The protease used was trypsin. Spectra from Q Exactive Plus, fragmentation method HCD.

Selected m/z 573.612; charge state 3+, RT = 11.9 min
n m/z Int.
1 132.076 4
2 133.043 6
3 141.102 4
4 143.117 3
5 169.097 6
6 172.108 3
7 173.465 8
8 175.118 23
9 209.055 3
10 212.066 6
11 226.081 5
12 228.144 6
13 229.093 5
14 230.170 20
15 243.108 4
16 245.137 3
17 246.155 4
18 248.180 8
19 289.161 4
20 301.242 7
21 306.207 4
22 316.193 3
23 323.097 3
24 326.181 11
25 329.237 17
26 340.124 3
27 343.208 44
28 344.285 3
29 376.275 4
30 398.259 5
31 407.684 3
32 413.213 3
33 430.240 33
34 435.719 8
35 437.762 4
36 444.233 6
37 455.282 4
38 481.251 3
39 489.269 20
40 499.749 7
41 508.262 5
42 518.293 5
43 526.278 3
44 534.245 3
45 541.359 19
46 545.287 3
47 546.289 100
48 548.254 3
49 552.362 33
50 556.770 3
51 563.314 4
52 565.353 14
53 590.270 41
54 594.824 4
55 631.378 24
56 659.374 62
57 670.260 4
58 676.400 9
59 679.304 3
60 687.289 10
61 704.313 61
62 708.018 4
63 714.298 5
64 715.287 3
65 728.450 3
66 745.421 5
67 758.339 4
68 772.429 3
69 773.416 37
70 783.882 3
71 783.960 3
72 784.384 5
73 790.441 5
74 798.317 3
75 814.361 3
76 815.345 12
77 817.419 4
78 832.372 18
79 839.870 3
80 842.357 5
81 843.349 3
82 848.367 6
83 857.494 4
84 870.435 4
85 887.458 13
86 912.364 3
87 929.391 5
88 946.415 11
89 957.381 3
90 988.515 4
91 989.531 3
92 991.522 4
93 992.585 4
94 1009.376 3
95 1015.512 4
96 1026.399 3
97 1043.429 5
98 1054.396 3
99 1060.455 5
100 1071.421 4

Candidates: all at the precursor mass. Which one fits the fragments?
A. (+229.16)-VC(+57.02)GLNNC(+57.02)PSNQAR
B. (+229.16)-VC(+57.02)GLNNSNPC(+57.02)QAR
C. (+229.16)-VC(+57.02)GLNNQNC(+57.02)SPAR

The answer is (+229.16)-VC(+57.02)GLNNQNC(+57.02)SPAR, option C.

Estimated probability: 0.99
Peak labels: imm(C(cam)) (133.043); internal PA-CO (141.102); internal PA (169.097); y3²⁺ (172.108); y1 (175.118); y2-H2O (228.144); internal NN (229.093); cleaved tag (230.170); internal NQ (243.108); y2 (246.155); a1 (301.242); y3-NH3 (326.181); b1 (329.237); y3 (343.208); y7-H2O²⁺ (407.684); y4-NH3 (413.213); y4 (430.240); b2 (489.269); a3 (518.293); b3 (546.289); y5 (590.270); a4 (631.378); b4 (659.374); y6-NH3 (687.289); y6 (704.313); a5 (745.421); b5 (773.416); y7-H2O (814.361); y7-NH3 (815.345); y7 (832.372); b6-NH3 (870.435); b6 (887.458); y8-NH3 (929.391); y8 (946.415); b7 (1015.512); y9-NH3 (1043.429); y9 (1060.455)